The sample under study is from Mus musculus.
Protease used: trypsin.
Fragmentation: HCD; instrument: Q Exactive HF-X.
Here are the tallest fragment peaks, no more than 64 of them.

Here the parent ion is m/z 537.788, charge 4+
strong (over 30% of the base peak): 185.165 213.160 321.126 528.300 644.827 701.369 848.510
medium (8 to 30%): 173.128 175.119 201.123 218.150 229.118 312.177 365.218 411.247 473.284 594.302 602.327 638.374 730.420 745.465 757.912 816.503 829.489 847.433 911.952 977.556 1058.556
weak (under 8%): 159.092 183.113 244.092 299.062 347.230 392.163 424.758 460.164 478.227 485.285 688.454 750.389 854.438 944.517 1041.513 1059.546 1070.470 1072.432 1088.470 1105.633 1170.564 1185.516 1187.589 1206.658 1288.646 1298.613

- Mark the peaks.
  a(2)+ = 185.165 | b(2)+ = 213.160 | y(7)+ = 848.510 | y(5)+ = 638.374 | y(1)+ = 175.119 | y(15)++ = 911.952 | y(3)+ = 411.247 | y(8)+ = 977.556 | y(2)+ = 312.177 | y(14)++ = 854.438 | y(7)++ = 424.758

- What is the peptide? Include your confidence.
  {"LVLDENEETKEPLVQVHR": "99%"}
Probable second peptide in the scan: VLITENDVKEGLQR [z=3] - y(4)+ = 473.284 | y(5)+ = 602.327 | y(6)+ = 730.420 | y(7)+ = 829.489 | y(8)+ = 944.517 | y(9)+ = 1058.556 | y(11)+ = 1288.646